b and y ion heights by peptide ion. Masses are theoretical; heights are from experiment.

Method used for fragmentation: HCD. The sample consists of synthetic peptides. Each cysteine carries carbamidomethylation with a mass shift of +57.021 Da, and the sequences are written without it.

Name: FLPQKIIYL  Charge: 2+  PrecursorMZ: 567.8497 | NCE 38
132.102 66 y1
261.160 40 b2
295.165 100 y2
437.773 48 y7++
649.428 30 y5
727.450 27 b6
777.487 14 y6
840.534 11 b7
874.540 34 y7

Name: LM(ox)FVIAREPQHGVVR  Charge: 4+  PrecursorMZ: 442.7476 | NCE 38
175.119 69 y1
261.127 12 b2
274.187 13 y2
284.172 24 y5++
373.256 12 y3
396.727 4 y7++
430.277 75 y4
539.299 4 y9++
567.336 37 y5
574.818 42 y10++
631.360 100 y11++
680.894 49 y12++
695.395 20 y6
754.428 8 y13++
792.448 39 y7
921.490 12 y8

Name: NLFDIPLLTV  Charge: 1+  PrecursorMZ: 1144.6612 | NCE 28
228.134 20 b2
332.218 8 y3
375.203 9 b3
490.230 54 b4
542.355 100 y5
603.314 19 b5
655.439 6 y6
700.366 9 b6
813.451 20 b7
926.535 10 b8
1027.582 7 b9

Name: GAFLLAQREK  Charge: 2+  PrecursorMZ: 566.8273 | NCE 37
129.066 5 b2
147.113 9 y1
276.134 69 b3
316.180 2 y5++
372.722 12 y6++
389.218 14 b4
429.264 9 y7++
502.798 8 y8++
538.317 2 y9++
560.315 18 y4
631.352 88 y5
744.436 100 y6
857.520 37 y7
986.542 1 b9
1004.589 9 y8

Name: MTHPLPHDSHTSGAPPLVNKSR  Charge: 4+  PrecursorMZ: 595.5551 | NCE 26
233.095 3 b2
252.648 4 y4++
262.151 5 y2
302.182 6 y5++
370.154 34 b3
390.246 4 y3
407.705 3 b7++
455.253 3 y13+++
455.777 51 y8++
466.879 4 b13+++
484.264 23 y14+++
490.558 13 b14+++
491.296 3 y9++
504.289 23 y4
522.606 5 y15+++
522.909 18 b15+++
555.260 4 b16+++
563.322 8 y11++
577.264 12 b10++
580.291 6 b5
600.643 40 y17+++
603.357 24 y5
613.846 12 y12++
627.788 5 b11++
638.338 7 y18+++
670.689 100 y19+++
682.376 4 y13++
699.815 3 b13++
716.375 9 y20+++
716.441 7 y6
725.892 4 y14++
735.333 65 b14++
750.058 4 y21+++
783.405 6 y15++
813.494 25 y7
851.935 4 y16++
888.928 18 b17++
900.461 24 y17++
910.547 8 y8
929.430 9 b8
957.003 3 y18++

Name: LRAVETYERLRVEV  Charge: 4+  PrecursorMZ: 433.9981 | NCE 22
118.086 5 y1
171.118 2 b3++
220.653 3 b4++
270.192 5 b2
285.174 8 b5++
335.698 3 b6++
341.230 18 b3
355.201 2 y8+++
386.245 3 y6++
388.884 6 y9+++
440.298 35 b4
450.767 12 y7++
532.298 38 y8++
539.302 5 b13+++
540.634 8 y13+++
569.341 13 b5
582.822 100 y9++
647.344 51 y10++
670.388 3 b6

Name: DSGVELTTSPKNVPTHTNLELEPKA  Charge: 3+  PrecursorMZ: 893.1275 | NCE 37
203.066 9 b2
218.150 36 y2
260.088 30 b3
315.203 100 y3
359.156 26 b4
444.245 5 y4
488.199 27 b5
601.283 7 b6
675.357 7 y12++
894.486 7 y16++
913.499 6 y8
1014.547 6 y9
1349.706 14 y12

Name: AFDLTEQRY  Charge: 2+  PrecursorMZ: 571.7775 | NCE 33
182.081 3 y1
219.113 26 b2
334.140 55 b3
338.182 6 y2
447.224 2 b4
466.241 31 y3
548.271 1 b5
595.283 30 y4
696.331 82 y5
809.415 48 y6
924.442 100 y7
1071.510 3 y8

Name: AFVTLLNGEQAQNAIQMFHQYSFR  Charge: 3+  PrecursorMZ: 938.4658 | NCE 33
175.119 43 y1
219.113 62 b2
318.181 31 b3
322.187 14 y2
409.219 48 y3
419.229 89 b4
532.313 46 b5
572.283 55 y4
645.397 13 b6
678.830 10 y10++
700.341 74 y5
714.348 7 y11++
771.370 9 y12++
816.461 20 b8
835.399 22 y13++
837.400 89 y6
870.917 35 y14++
934.947 28 y15++
945.504 9 b9
984.469 73 y7
999.468 14 y16++
1027.979 42 y17++
1085.000 71 y18++
1115.509 54 y8
1141.542 48 y19++
1198.084 29 y20++
1243.568 100 y9
1246.605 9 b22++
1248.608 15 y21++
1356.652 54 y10
1427.689 32 y11
1541.732 33 y12
1669.790 15 y13
1740.828 12 y14

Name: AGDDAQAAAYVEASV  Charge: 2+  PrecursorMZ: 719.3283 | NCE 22
118.086 29 y1
205.118 100 y2
276.155 21 y3
430.157 25 b5
504.266 29 y5
558.215 27 b6
629.253 51 b7
667.330 60 y6
700.290 43 b8
771.327 58 b9
934.390 55 b10
1033.458 52 b11
1162.501 39 b12
1233.538 53 b13

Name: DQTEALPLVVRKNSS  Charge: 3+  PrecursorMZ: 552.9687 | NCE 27
106.050 5 y1
244.093 41 b2
345.140 7 b3
395.233 1 y7++
435.220 1 y4
500.301 49 y9++
545.220 1 b5
556.843 17 y10++
591.321 2 y5
592.362 28 y11++
656.883 41 y12++
690.389 4 y6
707.407 100 y13++
776.428 3 b14++
789.458 4 y7
999.595 17 y9